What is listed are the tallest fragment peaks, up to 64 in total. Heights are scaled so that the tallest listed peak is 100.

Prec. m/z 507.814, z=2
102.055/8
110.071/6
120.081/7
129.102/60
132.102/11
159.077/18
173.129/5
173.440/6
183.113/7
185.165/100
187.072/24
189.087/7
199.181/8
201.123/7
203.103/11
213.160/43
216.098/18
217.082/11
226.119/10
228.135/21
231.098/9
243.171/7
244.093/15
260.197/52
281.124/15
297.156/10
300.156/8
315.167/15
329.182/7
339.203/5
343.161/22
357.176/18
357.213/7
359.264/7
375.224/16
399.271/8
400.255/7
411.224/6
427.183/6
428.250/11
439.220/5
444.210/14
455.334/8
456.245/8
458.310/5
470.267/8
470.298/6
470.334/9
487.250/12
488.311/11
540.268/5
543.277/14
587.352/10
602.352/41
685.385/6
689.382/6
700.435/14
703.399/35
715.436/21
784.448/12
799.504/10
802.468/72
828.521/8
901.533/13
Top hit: LVVTNLDKL (99%)
Modifications: none
Elemental formula: C46H83N11O14
Calculated mass: 1013.6121 Da
Matched intensity: 56%
Backbone bonds with an ion: 8 of 8
Protein match: Nck-associated protein 1 (NCKAP1, Q9Y2A7)
Species: Homo sapiens
Order not shown by the fragments: none
Peak identities: 132.102 y1 | 260.197 y2 | 375.224 y3 | 488.311 y4 | 602.352 y5 | 703.399 y6 | 802.468 y7 | 901.533 y8 | 213.160 b2 | 243.171 y2-NH3 | 357.213 y3-H2O | 470.298 y4-H2O | 685.385 y6-H2O | 185.165 a2 | 173.129 VT-CO internal | 183.113 VT-H2O internal | 201.123 VT internal | 216.098 TN internal | 228.135 NL internal | 297.156 VTN-H2O internal | 315.167 VTN internal | 329.182 TNL internal | 343.161 NLD internal | 428.250 VTNL internal | 444.210 TNLD internal
Looks chimeric with: SEVLEAIRV (2+, m/z 508.29): 217.082 b2 | 458.310 y4 | 587.352 y5 | 700.435 y6 | 799.504 y7

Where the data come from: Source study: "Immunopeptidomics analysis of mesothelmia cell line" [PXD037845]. This sample is of Homo sapiens origin. Digestion protocol: none (no protease). MS/MS acquired on Orbitrap Fusion.